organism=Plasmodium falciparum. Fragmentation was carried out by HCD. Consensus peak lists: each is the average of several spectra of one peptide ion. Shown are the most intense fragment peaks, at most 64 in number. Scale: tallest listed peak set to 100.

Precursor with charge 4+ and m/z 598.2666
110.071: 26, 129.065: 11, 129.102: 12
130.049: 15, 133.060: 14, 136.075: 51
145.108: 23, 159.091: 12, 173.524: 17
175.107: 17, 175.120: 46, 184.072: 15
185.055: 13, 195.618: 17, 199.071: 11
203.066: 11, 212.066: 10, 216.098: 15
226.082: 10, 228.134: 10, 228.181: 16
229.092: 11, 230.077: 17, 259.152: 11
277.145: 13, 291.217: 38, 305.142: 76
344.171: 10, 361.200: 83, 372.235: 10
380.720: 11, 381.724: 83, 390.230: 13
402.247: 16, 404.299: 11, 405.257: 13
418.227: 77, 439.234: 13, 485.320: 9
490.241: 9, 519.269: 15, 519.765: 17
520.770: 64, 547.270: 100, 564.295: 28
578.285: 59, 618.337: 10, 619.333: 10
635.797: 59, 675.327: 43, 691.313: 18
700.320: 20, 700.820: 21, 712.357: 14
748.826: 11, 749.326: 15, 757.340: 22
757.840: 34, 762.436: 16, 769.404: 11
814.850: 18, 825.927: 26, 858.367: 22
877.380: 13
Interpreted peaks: 175.120 [y1 +R], 361.200 [y2 +W], 490.241 [y3 +E], 762.436 [y4 +K(itraq4)], 381.724 [y4++], 439.234 [y5++ +D], 520.770 [y6++ +Y], 578.285 [y7++ +D], 635.797 [y8++ +D], 700.320 [y9++ +E], 757.340 [y10++ +N], 814.850 [y11++ +D], 858.367 [y12++ +S], 305.142 [b1 +(itraq4)-C(cam)], 418.227 [b2 +I], 547.270 [b3 +E], 675.327 [b4 +Q], 877.380 [b6 +SD], 344.171 [y2-NH3], 691.313 [y9-H2O++], 748.826 [y10-NH3++], 277.145 [a1], 390.230 [a2], 519.269 [a3], 185.055 [internal SD-H2O], 203.066 [internal SD], 216.098 [internal QS], 230.077 [internal DN], 402.247 [internal K(itraq4)E], 136.075 [imm Y], 159.091 [imm W], 145.108 [intact tag], 700.820 [y9++ isotope], 749.326 [y10-NH3++ isotope], 757.840 [y10++ isotope]
Candidate peptides:
* (itraq4)-C(cam)IEQSDNEDDYDK(itraq4)EWR | 99%
Mods: an iTRAQ 4-plex tag on the N-terminus, carbamidomethylation on C1 and an iTRAQ 4-plex tag on K13
Elemental formula: C94[13C]6H148N26[15N]2O38S
Explained intensity: 72%
Order not fixed by the main ion series: none